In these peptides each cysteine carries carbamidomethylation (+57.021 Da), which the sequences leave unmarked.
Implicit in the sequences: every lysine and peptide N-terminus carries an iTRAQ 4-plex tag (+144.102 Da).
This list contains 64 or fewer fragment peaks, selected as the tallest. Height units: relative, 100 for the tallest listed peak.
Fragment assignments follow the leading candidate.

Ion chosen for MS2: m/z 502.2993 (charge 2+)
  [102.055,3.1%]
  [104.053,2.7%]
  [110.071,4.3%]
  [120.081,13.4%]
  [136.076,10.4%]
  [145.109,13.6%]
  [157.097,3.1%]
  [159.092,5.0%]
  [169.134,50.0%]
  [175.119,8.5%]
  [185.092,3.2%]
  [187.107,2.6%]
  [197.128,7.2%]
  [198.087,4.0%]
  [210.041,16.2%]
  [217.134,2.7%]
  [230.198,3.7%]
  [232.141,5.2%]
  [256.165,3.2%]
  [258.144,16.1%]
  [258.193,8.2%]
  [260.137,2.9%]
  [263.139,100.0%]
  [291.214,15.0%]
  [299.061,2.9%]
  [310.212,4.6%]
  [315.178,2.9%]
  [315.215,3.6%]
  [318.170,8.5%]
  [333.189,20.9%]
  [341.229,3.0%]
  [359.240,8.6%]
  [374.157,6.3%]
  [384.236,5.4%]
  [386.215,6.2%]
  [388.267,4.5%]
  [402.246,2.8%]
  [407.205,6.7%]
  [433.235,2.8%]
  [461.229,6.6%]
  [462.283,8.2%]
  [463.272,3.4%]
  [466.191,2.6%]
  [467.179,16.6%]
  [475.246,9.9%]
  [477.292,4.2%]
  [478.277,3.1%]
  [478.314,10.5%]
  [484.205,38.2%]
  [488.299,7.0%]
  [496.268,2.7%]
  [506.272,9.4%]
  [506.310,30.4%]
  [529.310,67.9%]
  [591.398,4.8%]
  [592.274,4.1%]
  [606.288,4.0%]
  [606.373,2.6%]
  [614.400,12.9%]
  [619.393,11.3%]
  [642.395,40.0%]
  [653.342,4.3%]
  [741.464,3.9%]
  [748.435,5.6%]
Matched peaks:
| m/z | ion |
|---|---|
| 120.081 | imm(F) |
| 145.109 | intact tag |
| 232.141 | b1 |
| 263.139 | y2 |
| 310.212 | int(PVL) |
| 315.178 | b2-H2O |
| 333.189 | b2 |
| 402.246 | a3 |
| 529.310 | b4 |
| 614.400 | a5 |
| 642.395 | b5 |
| 741.464 | b6 |
Top candidate: STPVLVPF
Confidence: strong, 95%
Modified residues: only the fixed ones; Precursor mass error: -3.1 ppm; Matched intensity: 41%; Source protein: Receptor accessory protein 6 (Reep6, D3YTR1); Position in protein: 177-184; Neutral mass: 1002.584 Da; Cleavage: one end was not made by the enzyme; Residues the ladder does not order: P3-V4, P7-F8

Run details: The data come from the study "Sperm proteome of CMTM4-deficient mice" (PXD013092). Sample organism: Mus musculus. Conditions of this sample: material: sperm; itraq mix: Cmtm4 knockout and wild type. Enzymatic digestion was performed using trypsin. Run on Q Exactive.